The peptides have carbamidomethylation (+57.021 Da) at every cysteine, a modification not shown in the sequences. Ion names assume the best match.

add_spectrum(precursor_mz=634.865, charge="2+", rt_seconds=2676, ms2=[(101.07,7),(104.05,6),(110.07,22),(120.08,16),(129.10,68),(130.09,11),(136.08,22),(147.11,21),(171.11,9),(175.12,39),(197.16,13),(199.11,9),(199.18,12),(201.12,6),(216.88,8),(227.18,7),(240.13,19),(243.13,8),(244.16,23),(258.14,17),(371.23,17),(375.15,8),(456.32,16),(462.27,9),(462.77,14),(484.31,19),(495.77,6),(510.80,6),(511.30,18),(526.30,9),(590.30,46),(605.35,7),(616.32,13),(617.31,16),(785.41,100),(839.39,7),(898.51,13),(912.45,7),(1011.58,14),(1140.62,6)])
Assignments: 175.12 y1+ +R; 785.41 y7+; 898.51 y8+ +I; 1011.58 y9+ +L; 1140.62 y10+ +E; 258.14 b2+ +KE; 371.23 b3+ +L; 484.31 b4+ +I; 240.13 b2-H2O+; 456.32 a4+
Candidate sequences:
1. KELIPAEEALR [99%]
Mods: none
Elemental formula: C56H97N15O18
Monoisotopic mass: 1267.7136 Da
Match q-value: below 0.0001
From protein: Plectin (Plec, Q9QXS1)
Precursor neutral mass: 1267.715 Da
Order not shown by the fragments: P5-L10

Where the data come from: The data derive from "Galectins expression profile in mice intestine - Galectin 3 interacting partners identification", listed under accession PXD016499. Taxon: Mus musculus. Sample conditions: strain: C57BL/6; material: jejunum enterocytes. Digestion: trypsin. Fragmentation was done with HCD.